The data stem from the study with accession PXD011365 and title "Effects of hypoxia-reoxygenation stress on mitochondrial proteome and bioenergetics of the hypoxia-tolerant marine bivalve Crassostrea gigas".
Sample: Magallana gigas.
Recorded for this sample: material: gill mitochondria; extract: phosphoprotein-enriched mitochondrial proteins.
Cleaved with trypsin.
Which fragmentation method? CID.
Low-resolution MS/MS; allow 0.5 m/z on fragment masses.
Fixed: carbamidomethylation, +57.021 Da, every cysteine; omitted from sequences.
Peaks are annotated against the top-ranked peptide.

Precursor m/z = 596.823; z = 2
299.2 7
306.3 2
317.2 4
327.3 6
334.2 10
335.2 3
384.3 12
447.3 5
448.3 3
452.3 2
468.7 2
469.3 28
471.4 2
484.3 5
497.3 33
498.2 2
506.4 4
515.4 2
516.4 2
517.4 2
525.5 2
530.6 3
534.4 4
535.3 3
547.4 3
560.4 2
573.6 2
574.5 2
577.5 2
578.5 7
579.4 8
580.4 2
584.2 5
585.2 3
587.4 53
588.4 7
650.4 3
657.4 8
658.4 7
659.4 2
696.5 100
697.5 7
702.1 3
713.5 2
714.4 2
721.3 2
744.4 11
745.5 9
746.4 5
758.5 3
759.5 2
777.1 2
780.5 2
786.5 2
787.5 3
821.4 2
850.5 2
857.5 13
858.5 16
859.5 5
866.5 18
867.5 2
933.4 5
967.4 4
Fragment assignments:
696.5	y6
866.5	y8 +GI
327.3	b2 +YY
384.3	b3 +G
497.3	b4 +I
821.4	b7 +PLN
299.2	a2
469.3	a4 or y4-NH3
587.4	p-H2O++
498.2	b4 M+1
697.5	y6 M+1
867.5	y8 M+1
Peptide: YYGIPLNQPK
Estimated confidence: high, 85%
Not ruled out: none
Monoisotopic mass: 1191.6288 Da
Share of listed intensity explained: 56%
Backbone bonds with an ion: 4 of 9
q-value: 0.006